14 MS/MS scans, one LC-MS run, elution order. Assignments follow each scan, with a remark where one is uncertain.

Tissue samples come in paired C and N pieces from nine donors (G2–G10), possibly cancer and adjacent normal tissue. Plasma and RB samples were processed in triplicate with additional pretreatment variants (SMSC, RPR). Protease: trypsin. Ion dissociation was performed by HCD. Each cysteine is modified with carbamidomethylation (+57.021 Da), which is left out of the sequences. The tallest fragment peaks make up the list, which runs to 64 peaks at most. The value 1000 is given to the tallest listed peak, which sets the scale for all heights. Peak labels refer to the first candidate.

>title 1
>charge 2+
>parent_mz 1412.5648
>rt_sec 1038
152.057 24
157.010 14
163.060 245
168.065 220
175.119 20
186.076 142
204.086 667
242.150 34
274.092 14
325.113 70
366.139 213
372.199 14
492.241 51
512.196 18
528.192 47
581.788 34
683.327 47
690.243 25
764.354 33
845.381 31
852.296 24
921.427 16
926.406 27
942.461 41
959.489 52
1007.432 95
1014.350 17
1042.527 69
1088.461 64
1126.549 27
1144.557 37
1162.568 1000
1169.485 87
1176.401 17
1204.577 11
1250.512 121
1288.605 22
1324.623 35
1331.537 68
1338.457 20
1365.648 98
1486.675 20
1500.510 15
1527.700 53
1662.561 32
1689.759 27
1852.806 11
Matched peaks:
| m/z | ion |
|---|---|
| 168.07 | HexNAc-2H2O |
| 175.12 | y1 |
| 186.08 | HexNAc-H2O |
| 204.09 | HexNAc |
| 242.15 | b2 |
| 366.14 | HexHexNAc |
| 528.19 | Hex2HexNAc |
| 581.79 | Y1²⁺ |
| 683.33 | Y2²⁺ |
| 764.35 | Y3²⁺ |
| 845.38 | Y4²⁺ |
| 926.41 | Y5²⁺ |
| 959.49 | Y0 |
| 1162.57 | Y1 |
| 1365.65 | Y2 |
| 1527.70 | Y3 |
| 1689.76 | Y4 |
Top candidate: LQLSNDNR with an N-glycan of about 1865 Da, composition not settled, probability 90%

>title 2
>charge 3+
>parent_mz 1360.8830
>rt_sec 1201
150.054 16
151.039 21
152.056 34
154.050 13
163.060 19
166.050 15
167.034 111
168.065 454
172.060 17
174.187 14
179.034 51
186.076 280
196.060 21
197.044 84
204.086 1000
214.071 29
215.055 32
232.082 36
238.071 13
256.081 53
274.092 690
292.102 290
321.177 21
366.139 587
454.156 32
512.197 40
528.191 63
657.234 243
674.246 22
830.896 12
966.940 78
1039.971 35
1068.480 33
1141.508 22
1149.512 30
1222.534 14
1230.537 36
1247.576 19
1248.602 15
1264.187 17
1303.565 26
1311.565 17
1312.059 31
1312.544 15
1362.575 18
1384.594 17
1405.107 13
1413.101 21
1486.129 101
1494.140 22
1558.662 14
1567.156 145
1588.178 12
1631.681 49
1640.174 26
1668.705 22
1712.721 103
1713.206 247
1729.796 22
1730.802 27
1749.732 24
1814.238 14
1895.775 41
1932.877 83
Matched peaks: no assignments
Top candidate: no reliable match

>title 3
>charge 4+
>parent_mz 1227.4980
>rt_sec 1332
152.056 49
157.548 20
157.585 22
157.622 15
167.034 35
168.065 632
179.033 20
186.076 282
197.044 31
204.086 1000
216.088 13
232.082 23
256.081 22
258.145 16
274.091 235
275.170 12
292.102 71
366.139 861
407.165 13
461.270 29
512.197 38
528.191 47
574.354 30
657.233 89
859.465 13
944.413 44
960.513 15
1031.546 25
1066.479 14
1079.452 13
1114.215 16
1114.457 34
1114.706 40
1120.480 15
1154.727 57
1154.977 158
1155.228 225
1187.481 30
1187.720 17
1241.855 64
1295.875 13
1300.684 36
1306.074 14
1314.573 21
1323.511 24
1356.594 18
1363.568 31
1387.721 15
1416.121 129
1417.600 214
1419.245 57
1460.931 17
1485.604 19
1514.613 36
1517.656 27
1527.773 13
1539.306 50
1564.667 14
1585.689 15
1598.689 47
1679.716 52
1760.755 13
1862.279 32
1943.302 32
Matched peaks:
| m/z | ion |
|---|---|
| 168.07 | HexNAc-2H2O |
| 186.08 | HexNAc-H2O |
| 204.09 | HexNAc |
| 258.15 | y2-NH3 |
| 274.09 | NeuAc-H2O |
| 275.17 | y2 |
| 292.10 | NeuAc |
| 366.14 | HexHexNAc |
| 461.27 | y4 |
| 528.19 | Hex2HexNAc |
| 574.35 | y5 |
| 657.23 | HexHexNAcNeuAc |
| 944.41 | Y1³⁺ |
| 1079.45 | b9 |
| 1314.57 | Y0²⁺ |
| 1323.51 | b11 |
| 1416.12 | Y1²⁺ |
| 1517.66 | Y2²⁺ |
| 1564.67 | b14 |
| 1598.69 | Y3²⁺ |
| 1679.72 | Y4²⁺ |
Top candidate: WGHSECGHKEDAAVNCTDISVQK, glycosylated (about 2279 Da of glycan, composition uncertain), probability 90%

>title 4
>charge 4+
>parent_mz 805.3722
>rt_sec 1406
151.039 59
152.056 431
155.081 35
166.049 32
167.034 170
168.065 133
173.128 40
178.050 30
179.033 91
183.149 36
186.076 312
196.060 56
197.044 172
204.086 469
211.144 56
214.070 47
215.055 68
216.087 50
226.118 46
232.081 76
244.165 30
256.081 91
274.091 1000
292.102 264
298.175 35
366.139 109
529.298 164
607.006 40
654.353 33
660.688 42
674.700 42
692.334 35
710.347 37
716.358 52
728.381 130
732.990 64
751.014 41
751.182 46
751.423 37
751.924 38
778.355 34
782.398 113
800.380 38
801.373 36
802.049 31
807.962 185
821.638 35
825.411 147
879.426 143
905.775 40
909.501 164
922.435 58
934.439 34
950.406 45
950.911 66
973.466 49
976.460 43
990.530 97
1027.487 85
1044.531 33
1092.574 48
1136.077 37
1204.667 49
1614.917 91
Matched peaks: no assignments
Top candidate: no peptide assigned

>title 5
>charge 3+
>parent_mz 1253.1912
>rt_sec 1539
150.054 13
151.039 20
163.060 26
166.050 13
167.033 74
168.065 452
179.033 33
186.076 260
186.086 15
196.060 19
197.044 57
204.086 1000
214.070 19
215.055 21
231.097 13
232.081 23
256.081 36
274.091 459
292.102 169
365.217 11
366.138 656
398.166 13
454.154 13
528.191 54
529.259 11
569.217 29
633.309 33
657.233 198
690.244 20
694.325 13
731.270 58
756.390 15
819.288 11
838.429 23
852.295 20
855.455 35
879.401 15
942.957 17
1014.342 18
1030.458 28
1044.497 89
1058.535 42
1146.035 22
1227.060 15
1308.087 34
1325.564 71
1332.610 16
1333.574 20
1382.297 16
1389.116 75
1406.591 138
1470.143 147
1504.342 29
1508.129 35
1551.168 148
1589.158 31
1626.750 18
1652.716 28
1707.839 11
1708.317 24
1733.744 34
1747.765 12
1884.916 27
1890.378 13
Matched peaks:
| m/z | ion |
|---|---|
| 168.07 | HexNAc-2H2O |
| 186.08 | HexNAc-H2O |
| 186.09 | b2 |
| 204.09 | HexNAc |
| 231.10 | int TE |
| 274.09 | NeuAc-H2O |
| 292.10 | NeuAc |
| 365.22 | int PPAV |
| 366.14 | HexHexNAc |
| 398.17 | b4-H2O |
| 528.19 | Hex2HexNAc |
| 529.26 | b5 |
| 657.23 | HexHexNAcNeuAc |
| 756.39 | b7 |
| 838.43 | y8-NH3 |
| 855.46 | y8 |
| 942.96 | Y0²⁺ |
| 1030.46 | b9 |
| 1044.50 | Y1²⁺ |
| 1146.04 | Y2²⁺ |
| 1227.06 | Y3²⁺ |
| 1308.09 | Y4²⁺ |
| 1389.12 | Y5²⁺ |
| 1884.92 | Y0 |
Top candidate: GQTEIQVNCPPAVTEN[Glycan:HexNAc3Hex6NeuAc1]K, probability 90%
Theoretical neutral mass: 3756.5552 Da
Backbone bonds with an ion: 4 of 16
Residues whose order the peaks leave open: G1-Q2, T3-I5, Q6-V7, N8-C9, P10-K17

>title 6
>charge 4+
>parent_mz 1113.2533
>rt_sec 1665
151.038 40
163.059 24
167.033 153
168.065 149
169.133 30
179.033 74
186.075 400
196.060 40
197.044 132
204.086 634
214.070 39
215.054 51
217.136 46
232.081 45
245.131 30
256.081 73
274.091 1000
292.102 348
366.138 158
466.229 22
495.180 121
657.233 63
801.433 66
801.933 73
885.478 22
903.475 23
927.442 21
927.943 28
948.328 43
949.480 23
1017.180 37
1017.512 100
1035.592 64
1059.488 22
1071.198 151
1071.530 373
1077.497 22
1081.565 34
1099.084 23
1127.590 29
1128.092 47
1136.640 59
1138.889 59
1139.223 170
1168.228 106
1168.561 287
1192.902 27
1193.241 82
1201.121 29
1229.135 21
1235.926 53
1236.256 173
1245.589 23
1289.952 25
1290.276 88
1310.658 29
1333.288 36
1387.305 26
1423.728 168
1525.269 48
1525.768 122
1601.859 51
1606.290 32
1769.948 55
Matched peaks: no assignments
Top candidate: not identified

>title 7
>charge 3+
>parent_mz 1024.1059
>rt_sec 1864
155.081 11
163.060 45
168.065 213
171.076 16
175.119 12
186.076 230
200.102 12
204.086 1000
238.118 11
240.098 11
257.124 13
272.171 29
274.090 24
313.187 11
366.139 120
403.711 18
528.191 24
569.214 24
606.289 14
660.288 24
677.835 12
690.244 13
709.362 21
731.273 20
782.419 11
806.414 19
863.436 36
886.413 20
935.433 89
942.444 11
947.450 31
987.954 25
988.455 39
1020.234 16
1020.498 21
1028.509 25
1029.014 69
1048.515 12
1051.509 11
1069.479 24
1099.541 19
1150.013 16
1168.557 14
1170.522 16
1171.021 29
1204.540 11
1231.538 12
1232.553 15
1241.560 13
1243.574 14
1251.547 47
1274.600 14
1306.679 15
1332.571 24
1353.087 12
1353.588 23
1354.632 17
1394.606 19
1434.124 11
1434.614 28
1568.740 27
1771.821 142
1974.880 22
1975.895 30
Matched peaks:
| m/z | ion |
|---|---|
| 168.07 | HexNAc-2H2O |
| 186.08 | HexNAc-H2O |
| 200.10 | int AQ |
| 204.09 | HexNAc |
| 366.14 | HexHexNAc |
| 528.19 | Hex2HexNAc |
| 606.29 | y5 |
| 660.29 | int PTMAQM |
| 886.41 | Y1²⁺ |
| 935.43 | y8 |
| 987.95 | Y2²⁺ |
| 988.46 | Y2²⁺ isotope |
| 1048.52 | y9 |
| 1150.01 | Y4²⁺ |
| 1568.74 | Y0 |
| 1771.82 | Y1 |
| 1974.88 | Y2 |
| 1975.90 | Y2 isotope |
Top candidate: AFN[Glycan:HexNAc5Hex3]STLPTMAQMEK, probability 90%
Theoretical neutral mass: 3069.2928 Da
Backbone bonds with an ion: 3 of 13
Residues whose order the peaks leave open: A1-T5, P7-M9, A10-K14

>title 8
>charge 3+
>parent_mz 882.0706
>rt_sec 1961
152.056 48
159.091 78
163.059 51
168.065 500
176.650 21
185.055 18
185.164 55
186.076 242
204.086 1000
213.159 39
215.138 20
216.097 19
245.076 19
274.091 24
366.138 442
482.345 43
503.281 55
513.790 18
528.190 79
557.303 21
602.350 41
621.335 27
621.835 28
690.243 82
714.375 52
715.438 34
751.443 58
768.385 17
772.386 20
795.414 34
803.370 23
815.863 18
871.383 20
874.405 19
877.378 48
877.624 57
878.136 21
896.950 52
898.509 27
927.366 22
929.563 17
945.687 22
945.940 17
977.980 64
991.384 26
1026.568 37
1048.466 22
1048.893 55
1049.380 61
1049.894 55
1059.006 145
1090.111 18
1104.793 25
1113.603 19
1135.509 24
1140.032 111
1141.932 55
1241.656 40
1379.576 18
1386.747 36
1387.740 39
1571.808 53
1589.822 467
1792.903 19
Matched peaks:
| m/z | ion |
|---|---|
| 168.07 | HexNAc-2H2O |
| 185.16 | int LV-CO |
| 186.08 | HexNAc-H2O |
| 204.09 | HexNAc |
| 213.16 | int LV |
| 215.14 | int TL |
| 366.14 | HexHexNAc |
| 503.28 | y4 |
| 513.79 | y9-H2O²⁺ |
| 528.19 | Hex2HexNAc |
| 602.35 | y5 |
| 715.44 | y6 |
| 768.39 | b7-NH3 |
| 795.41 | Y1²⁺ |
| 896.95 | Y2²⁺ |
| 929.56 | y8 |
| 977.98 | Y3²⁺ |
| 1026.57 | y9-H2O |
| 1059.01 | Y4²⁺ |
| 1140.03 | Y5²⁺ |
| 1386.75 | Y0 |
| 1387.74 | Y0 isotope |
| 1589.82 | Y1 |
| 1792.90 | Y2 |
Top candidate: EVN[Glycan:HexNAc3Hex4]DTLLVNELK, probability 90%
Theoretical neutral mass: 2643.1896 Da
Backbone bonds with an ion: 4 of 11
Residues whose order the peaks leave open: E1-D4, T5-L6, N9-K12

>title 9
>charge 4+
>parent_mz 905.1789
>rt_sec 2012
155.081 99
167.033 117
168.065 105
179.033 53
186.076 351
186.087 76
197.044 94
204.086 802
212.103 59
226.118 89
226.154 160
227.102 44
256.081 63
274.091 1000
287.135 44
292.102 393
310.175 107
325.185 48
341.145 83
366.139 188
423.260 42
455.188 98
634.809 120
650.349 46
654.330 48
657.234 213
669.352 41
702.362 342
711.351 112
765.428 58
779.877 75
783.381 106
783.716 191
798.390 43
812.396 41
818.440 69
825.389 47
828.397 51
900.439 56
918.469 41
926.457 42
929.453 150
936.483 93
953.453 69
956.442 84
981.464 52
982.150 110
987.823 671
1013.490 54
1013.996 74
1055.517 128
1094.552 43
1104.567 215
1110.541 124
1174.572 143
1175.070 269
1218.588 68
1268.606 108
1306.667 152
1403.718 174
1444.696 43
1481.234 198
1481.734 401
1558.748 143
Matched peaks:
| m/z | ion |
|---|---|
| 168.07 | HexNAc-2H2O |
| 186.08 | HexNAc-H2O |
| 186.09 | b2 |
| 204.09 | HexNAc |
| 212.10 | int NP |
| 226.12 | int PQ |
| 226.15 | int PK |
| 227.10 | int PE |
| 274.09 | NeuAc-H2O |
| 287.14 | b3 |
| 292.10 | NeuAc |
| 310.18 | y2 |
| 341.15 | int PQD |
| 366.14 | HexHexNAc |
| 423.26 | y3 |
| 455.19 | int PQDN |
| 650.35 | int PKPEPT |
| 657.23 | HexHexNAcNeuAc |
| 702.36 | y12²⁺ |
| 765.43 | y6 |
| 779.88 | b15²⁺ |
| 828.40 | b16²⁺ |
| 918.47 | b9-H2O |
| 926.46 | b18²⁺ |
| 929.45 | y16²⁺ |
| 936.48 | b9 |
| 987.82 | Y0³⁺ |
| 1013.49 | y18²⁺ |
| 1014.00 | y18²⁺ isotope |
| 1055.52 | y19-NH3²⁺ |
| 1104.57 | b11 |
| 1110.54 | y9 |
| 1306.67 | y11 |
| 1403.72 | y12 |
| 1444.70 | b14 |
| 1481.23 | Y0²⁺ |
| 1481.73 | Y0²⁺ isotope |
| 1558.75 | b15 |
Top candidate: GQTPKPEPTPAPQDNPPVTEDGWVIYK with O-linked sugar of composition HexNAc1Hex1NeuAc1 (+656.228 Da); the site is not settled, probability 90%

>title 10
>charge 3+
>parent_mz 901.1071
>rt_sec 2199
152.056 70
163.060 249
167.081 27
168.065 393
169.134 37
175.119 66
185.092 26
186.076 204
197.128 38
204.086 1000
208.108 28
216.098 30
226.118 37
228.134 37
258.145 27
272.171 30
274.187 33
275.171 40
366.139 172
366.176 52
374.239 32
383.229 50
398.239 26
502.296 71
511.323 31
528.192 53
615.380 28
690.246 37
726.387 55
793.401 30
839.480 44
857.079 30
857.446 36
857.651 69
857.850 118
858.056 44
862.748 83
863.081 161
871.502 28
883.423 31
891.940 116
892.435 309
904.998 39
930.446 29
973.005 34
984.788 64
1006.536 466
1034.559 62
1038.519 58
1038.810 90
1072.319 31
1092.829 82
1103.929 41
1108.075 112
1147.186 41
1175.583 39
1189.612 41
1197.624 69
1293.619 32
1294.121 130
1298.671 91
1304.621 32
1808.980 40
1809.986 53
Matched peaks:
| m/z | ion |
|---|---|
| 168.07 | HexNAc-2H2O |
| 186.08 | HexNAc-H2O |
| 204.09 | HexNAc |
| 228.13 | int LN |
| 258.15 | y2-NH3 |
| 275.17 | y2 |
| 366.14 | HexHexNAc |
| 374.24 | y3 |
| 398.24 | b4 |
| 502.30 | y4 |
| 511.32 | b5 |
| 528.19 | Hex2HexNAc |
| 615.38 | y5 |
| 871.50 | y7 |
| 905.00 | Y0²⁺ |
| 1006.54 | Y1²⁺ |
| 1034.56 | y8 |
| 1108.08 | Y2²⁺ |
| 1197.62 | y9 |
| 1298.67 | y10 |
| 1808.98 | Y0 |
| 1809.99 | Y0 isotope |
Top candidate: GLLN[Glycan:HexNAc2Hex3]LTYYQQIQVQK, probability 90%
Theoretical neutral mass: 2700.3005 Da
Backbone bonds with an ion: 9 of 14
Residues whose order the peaks leave open: G1-N4, Q14-K15

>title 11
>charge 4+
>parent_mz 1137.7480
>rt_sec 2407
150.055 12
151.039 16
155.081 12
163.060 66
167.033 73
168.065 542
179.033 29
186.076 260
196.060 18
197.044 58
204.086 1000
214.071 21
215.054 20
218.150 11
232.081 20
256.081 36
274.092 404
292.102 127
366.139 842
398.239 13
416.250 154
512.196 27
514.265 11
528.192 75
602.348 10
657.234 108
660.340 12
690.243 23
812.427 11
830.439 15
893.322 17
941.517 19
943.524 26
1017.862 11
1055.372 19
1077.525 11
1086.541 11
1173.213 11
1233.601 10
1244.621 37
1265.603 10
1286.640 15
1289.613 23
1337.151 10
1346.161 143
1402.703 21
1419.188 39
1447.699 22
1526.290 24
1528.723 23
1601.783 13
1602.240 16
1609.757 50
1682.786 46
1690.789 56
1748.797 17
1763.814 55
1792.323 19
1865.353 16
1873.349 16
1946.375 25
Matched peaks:
| m/z | ion |
|---|---|
| 155.08 | b2 |
| 168.07 | HexNAc-2H2O |
| 186.08 | HexNAc-H2O |
| 204.09 | HexNAc |
| 218.15 | y2 |
| 274.09 | NeuAc-H2O |
| 292.10 | NeuAc |
| 366.14 | HexHexNAc |
| 398.24 | y4-H2O |
| 416.25 | y4 |
| 512.20 | HexHexNAcFuc |
| 514.27 | b5-H2O |
| 528.19 | Hex2HexNAc |
| 602.35 | y6 |
| 657.23 | HexHexNAcNeuAc |
| 660.34 | b6 |
| 812.43 | b8-H2O |
| 830.44 | b8 |
| 943.52 | b9 |
| 1086.54 | y11 |
| 1244.62 | Y0²⁺ |
| 1289.61 | b12 |
| 1346.16 | Y1²⁺ |
| 1402.70 | b13 |
| 1419.19 | Y1+Fuc²⁺ |
| 1447.70 | Y2²⁺ |
| 1609.76 | Y4²⁺ |
| 1690.79 | Y5²⁺ |
Top candidate: GPYTLQGLLGCELGPDN[Glycan:HexNAc4Hex5Fuc1NeuAc1]TSVPTAK, probability 90%
Theoretical neutral mass: 4546.9665 Da
Backbone bonds with an ion: 9 of 23
Residues whose order the peaks leave open: G1-P2, Y3-Q6, G7-L8, G10-E12, G14-T18, S19-V20, P21-T22, A23-K24

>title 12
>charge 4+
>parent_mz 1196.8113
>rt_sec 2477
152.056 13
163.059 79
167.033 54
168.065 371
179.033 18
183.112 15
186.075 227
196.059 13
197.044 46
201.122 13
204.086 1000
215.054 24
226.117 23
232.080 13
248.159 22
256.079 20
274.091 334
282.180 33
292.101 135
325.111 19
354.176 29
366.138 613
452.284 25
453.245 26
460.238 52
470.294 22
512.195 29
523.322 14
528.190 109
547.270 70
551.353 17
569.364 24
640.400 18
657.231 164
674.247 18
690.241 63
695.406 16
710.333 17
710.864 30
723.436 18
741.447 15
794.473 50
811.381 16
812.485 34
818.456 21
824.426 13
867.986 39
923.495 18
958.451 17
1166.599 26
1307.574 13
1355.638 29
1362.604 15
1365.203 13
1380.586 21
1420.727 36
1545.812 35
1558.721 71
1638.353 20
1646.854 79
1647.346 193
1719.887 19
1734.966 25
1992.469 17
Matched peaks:
| m/z | ion |
|---|---|
| 168.07 | HexNAc-2H2O |
| 183.11 | b2-H2O |
| 186.08 | HexNAc-H2O |
| 201.12 | b2 |
| 204.09 | HexNAc |
| 226.12 | int PQ |
| 248.16 | y2 |
| 274.09 | NeuAc-H2O |
| 282.18 | b3-H2O |
| 292.10 | NeuAc |
| 354.18 | int PQQ |
| 366.14 | HexHexNAc |
| 452.28 | b5-H2O |
| 453.25 | int PQQV |
| 460.24 | y4 |
| 470.29 | b5 |
| 512.20 | HexHexNAcFuc |
| 528.19 | Hex2HexNAc |
| 547.27 | y5 |
| 551.35 | b6-H2O |
| 569.36 | b6 |
| 640.40 | b7 |
| 657.23 | HexHexNAcNeuAc |
| 710.33 | y6 |
| 723.44 | b8-H2O |
| 741.45 | b8 |
| 794.47 | b9-H2O |
| 811.38 | y7 |
| 812.49 | b9 |
| 958.45 | y8 |
| 1355.64 | y12 |
| 1646.85 | Y1²⁺ |
| 1647.35 | Y1²⁺ isotope |
| 1719.89 | Y1+Fuc²⁺ |
| 1734.97 | b18 |
Top candidate: VTVLGVATAPQQVLSNGVPVSN[Glycan:HexNAc3Hex4Fuc1NeuAc1]FTYSPDTK, probability 90%
Theoretical neutral mass: 4783.2108 Da
Backbone bonds with an ion: 13 of 29
Residues whose order the peaks leave open: V1-T2, V3-G5, P10-V18, P19-N22, P27-D28, T29-K30

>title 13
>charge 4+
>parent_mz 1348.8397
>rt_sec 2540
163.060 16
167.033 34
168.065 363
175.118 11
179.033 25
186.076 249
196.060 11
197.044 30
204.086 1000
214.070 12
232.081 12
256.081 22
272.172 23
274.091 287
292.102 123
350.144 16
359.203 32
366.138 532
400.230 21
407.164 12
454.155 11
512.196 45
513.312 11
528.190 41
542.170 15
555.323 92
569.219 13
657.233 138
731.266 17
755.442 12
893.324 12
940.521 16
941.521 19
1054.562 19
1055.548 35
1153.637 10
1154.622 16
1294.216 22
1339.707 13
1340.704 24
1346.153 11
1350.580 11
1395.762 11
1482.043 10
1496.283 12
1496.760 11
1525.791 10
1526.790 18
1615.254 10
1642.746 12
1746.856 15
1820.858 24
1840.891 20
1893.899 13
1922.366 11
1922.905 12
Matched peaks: no assignments
Top candidate: no peptide assigned

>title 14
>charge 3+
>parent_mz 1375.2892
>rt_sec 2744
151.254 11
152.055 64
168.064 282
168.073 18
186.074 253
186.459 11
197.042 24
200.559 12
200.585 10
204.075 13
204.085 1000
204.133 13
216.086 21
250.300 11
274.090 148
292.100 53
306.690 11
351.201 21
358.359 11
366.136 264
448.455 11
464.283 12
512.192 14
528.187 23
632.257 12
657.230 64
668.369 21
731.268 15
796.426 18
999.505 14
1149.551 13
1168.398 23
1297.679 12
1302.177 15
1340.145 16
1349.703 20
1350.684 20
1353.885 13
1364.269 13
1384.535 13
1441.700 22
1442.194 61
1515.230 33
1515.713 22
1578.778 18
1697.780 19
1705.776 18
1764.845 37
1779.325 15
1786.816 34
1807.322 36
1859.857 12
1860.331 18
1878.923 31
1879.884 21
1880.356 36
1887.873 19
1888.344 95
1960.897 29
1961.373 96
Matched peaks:
| m/z | ion |
|---|---|
| 168.06 | HexNAc-2H2O |
| 186.07 | HexNAc-H2O |
| 204.09 | HexNAc |
| 204.13 | y2 |
| 351.20 | y3 |
| 366.14 | HexHexNAc |
| 464.28 | y4 |
| 512.19 | HexHexNAcFuc |
| 528.19 | Hex2HexNAc |
| 668.37 | y6 |
| 796.43 | y7 |
| 1340.15 | Y0²⁺ |
| 1349.70 | y12 |
| 1441.70 | Y1²⁺ |
| 1442.19 | Y1²⁺ isotope |
| 1578.78 | y14 |
| 1764.85 | y16 |
Top candidate: GTEVNTTVIGENDPIDEVQGFLFGK plus an N-glycan near 1445 Da; its composition is open, probability 90%